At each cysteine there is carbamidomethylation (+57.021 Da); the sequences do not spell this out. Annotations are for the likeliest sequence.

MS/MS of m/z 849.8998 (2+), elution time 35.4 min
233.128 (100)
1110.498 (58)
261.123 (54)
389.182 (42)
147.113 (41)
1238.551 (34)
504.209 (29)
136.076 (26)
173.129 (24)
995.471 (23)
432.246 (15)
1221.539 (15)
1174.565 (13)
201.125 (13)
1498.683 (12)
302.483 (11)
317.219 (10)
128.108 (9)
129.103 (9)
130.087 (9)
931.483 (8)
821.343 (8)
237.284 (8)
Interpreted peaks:
  129.103 y1-18
  130.087 y1-17
  136.076 imm. Y
  147.113 y1
  173.129 a2
  201.125 b2
  233.128 int. PY-28
  261.123 int. PY
  317.219 y3
  389.182 int. PYQ
  432.246 y4
  504.209 int. PYQD
  995.471 y9
  1110.498 y10
  1174.565 y11-64
  1221.539 y11-17
  1238.551 y11
  1498.683 y13
Proposed sequence: VTPYQDTTDM(+15.99)VDAVK - near certain
Theoretical neutral mass: 1697.7818 Da
Matched intensity: 92%
Cleavages seen: 7 of 14
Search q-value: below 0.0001
Measured neutral mass: 1697.785 Da

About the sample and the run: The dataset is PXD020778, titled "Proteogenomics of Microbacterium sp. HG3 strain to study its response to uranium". The sample comes from Microbacterium sp. The digesting enzyme was trypsin. Mass spectrometer: Q Exactive HF.